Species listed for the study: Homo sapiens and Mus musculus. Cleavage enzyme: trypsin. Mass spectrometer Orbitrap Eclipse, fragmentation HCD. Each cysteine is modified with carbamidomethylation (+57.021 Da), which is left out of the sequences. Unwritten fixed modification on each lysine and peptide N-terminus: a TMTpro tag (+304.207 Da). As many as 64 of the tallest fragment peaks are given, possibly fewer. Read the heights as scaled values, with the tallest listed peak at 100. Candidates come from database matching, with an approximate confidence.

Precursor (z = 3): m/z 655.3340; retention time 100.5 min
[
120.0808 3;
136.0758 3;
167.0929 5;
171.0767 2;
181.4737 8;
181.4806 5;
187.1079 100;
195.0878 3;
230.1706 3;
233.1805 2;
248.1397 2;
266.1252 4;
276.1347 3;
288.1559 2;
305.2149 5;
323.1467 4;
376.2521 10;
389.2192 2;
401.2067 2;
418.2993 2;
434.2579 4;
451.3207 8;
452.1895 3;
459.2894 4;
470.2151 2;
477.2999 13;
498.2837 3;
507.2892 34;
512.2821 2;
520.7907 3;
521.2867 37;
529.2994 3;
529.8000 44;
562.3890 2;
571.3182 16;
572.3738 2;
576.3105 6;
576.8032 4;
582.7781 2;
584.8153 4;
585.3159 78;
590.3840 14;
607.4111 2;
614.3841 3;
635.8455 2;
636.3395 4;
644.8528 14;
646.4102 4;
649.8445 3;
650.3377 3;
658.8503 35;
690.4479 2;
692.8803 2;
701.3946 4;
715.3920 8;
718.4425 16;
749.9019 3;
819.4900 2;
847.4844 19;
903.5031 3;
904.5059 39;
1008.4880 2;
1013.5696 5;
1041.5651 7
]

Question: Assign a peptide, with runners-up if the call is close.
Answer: ATLQEGHQFLCSTPA
Estimated confidence: secure
Also possible: none found

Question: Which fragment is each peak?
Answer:
187.1079 → y(2)
585.3159 → b(8)^2
904.5059 → b(6)
521.2867 → b(7)^2
658.8503 → b(9)^2
847.4844 → b(5)
718.4425 → b(4)
590.3840 → b(3)
477.2999 → b(2)
376.2521 → b(1)
715.3920 → b(10)^2
1041.5651 → b(7)
576.3105 → b(8)-H2O^2
167.0929 → internal GH-CO
305.2149 → cleaved tag
1013.5696 → a(7)
323.1467 → internal GHQ
266.1252 → internal HQ
576.8032 → b(8)-NH3^2
459.2894 → b(2)-H2O
649.8445 → b(9)-H2O^2
276.1347 → internal QF
120.0808 → immonium F
195.0878 → internal GH
650.3377 → b(9)-NH3^2
452.1895 → internal QEGH
389.2192 → internal QFL
572.3738 → b(3)-H2O
562.3890 → a(3)
512.2821 → b(7)-H2O^2
248.1397 → internal QF-CO
690.4479 → a(4)
470.2151 → internal GHQF
819.4900 → a(5)
288.1559 → y(3)

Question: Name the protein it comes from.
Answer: Bis(5'-nucleosyl)-tetraphosphatase [asymmetrical] (Nudt2, P56380, Mus musculus), residues 133 to 147.

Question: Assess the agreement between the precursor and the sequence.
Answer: Using the theoretical m/z of 655.3337, one obtains an error of +0.4 ppm.

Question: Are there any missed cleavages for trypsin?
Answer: None were missed.